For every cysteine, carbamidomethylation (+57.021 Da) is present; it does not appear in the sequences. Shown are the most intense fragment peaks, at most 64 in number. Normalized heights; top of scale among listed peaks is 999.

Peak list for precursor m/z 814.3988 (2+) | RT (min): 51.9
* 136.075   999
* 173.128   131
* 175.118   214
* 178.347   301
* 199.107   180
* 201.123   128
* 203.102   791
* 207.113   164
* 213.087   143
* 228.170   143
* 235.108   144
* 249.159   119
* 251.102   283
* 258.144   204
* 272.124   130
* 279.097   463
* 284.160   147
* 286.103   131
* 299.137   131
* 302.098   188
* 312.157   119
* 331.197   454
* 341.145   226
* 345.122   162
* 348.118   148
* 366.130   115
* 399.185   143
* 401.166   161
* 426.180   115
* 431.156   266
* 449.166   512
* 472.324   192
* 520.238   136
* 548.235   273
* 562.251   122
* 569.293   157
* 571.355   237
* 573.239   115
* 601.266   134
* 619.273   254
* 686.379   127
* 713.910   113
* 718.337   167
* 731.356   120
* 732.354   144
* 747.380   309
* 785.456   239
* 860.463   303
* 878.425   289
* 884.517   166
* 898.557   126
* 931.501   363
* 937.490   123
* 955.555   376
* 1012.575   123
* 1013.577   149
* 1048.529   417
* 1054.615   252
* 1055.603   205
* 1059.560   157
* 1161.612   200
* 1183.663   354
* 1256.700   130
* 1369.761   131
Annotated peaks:
136.075 imm(Y)
203.102 y2
449.166 b4-H2O
279.097 b2
331.197 y3
1048.529 y10
878.425 y8
251.102 a2
619.273 b6-H2O
1161.612 y11
302.098 int DAD
401.166 int DADV
348.118 b3-H2O
732.354 b7-H2O
562.251 b5-H2O
731.356 y7
366.130 b3
Leading candidate: YDSTLGIFDADVKPS
Probability correct: 0.99
PTMs: none
Mass error: +3.3 ppm
Intensity explained: 40%
Bond coverage: 8 of 14
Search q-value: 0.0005
Neutral mass: 1626.783 Da

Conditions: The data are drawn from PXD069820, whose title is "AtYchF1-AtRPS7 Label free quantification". The analysed material came from Arabidopsis thaliana. Sample details: material: whole seedlings; time: 11 days old. Protease for the digest: trypsin. Instrument used: Orbitrap Fusion Lumos. Fragmentation used: HCD.